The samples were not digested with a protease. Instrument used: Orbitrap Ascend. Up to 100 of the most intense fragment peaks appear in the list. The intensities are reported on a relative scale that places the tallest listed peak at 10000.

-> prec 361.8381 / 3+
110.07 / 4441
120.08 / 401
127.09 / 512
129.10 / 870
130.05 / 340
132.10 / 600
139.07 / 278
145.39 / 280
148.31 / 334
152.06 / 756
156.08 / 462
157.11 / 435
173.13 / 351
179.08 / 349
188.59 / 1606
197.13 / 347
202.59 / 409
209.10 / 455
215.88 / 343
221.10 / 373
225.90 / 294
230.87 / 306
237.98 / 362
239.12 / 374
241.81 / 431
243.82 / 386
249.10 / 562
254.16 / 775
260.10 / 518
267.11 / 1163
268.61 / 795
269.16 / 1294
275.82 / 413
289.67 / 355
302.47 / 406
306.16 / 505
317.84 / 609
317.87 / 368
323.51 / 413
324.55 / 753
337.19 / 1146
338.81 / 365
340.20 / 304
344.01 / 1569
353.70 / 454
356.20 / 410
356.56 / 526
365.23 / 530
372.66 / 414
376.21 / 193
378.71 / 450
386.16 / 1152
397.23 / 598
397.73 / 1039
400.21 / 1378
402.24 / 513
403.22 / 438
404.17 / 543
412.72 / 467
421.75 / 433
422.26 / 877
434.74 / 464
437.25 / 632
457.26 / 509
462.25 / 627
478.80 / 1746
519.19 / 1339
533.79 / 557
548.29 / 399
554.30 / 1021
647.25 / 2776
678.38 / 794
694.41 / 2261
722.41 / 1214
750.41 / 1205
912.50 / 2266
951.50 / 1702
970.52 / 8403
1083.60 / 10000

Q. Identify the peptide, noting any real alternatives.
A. HEHDQPAHL
Posterior probability: 99%
Not ruled out: n/a

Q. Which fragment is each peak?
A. imm. H 110.07, y1 132.10, b3++ 202.59, a2 239.12, b2-H2O 249.10, b4++ 260.10, b2 267.11, y2 269.16, internal PAH 306.16, y3 340.20, b6++ 372.66, b3-H2O 386.16, b3 404.17, y4 437.25, b4 519.19, y5-NH3 548.29, b5 647.25

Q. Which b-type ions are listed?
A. b2, b3, b4, b5 and b6.

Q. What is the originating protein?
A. Electron transfer flavoprotein-ubiquinone oxidoreductase, mitochondrial (ETFDH, Q16134), residues 529 to 537.

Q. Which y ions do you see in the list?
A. y1, y2, y3 and y4.